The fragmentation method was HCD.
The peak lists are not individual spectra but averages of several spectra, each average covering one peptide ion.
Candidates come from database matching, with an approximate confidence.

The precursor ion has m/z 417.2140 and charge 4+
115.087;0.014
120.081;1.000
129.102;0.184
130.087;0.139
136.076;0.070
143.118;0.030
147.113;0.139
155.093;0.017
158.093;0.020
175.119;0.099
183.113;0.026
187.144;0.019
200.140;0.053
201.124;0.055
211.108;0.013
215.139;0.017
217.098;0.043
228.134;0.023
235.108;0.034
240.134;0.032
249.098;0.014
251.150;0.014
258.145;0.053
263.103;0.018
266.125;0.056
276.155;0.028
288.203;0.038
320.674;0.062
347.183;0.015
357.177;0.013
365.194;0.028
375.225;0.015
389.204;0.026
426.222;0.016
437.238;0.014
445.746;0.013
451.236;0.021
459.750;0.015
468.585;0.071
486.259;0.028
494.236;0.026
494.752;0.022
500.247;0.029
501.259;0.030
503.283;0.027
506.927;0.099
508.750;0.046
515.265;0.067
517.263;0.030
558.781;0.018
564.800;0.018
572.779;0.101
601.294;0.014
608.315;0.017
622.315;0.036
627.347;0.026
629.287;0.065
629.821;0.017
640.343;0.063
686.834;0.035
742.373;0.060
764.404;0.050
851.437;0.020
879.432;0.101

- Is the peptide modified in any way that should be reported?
  No.

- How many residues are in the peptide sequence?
  13 amino acid residues.

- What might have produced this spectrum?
  1. FDLRDELHHQVEK: 99%

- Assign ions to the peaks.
  120.081 imm F; 129.102 y1-H2O+; 130.087 y1-NH3+; 147.113 y1+; 200.140 int. QV-CO; 228.134 int. QV; 235.108 a2+; 251.150 int. LH; 258.145 y2-H2O+; 263.103 b2+; 266.125 int. HQ; 276.155 y2+; 320.674 y5++; 357.177 int. QVE; 365.194 int. HQV; 375.225 y3+; 389.204 y6++; 445.746 y7++; 468.585 y11+++; 486.259 y4-NH3+; 494.236 int. HQVE; 500.247 int. DLRD; 501.259 y8-H2O++; 503.283 y4+; 506.927 y12+++; 515.265 b4-NH3+; 558.781 y9-H2O++; 640.343 y5+

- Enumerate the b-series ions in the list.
  b2.

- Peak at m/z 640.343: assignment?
  m/z 640.343 is assigned as y5+, that is, the last 5 residues (HQVEK), charge 1+.

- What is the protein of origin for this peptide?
  Succinate semialdehyde dehydrogenase [NAD(P)+] Sad (sad, P76149), residues 313 to 325.

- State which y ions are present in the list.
  y1, y2, y3, y4, y5, y6, y7, y11 and y12.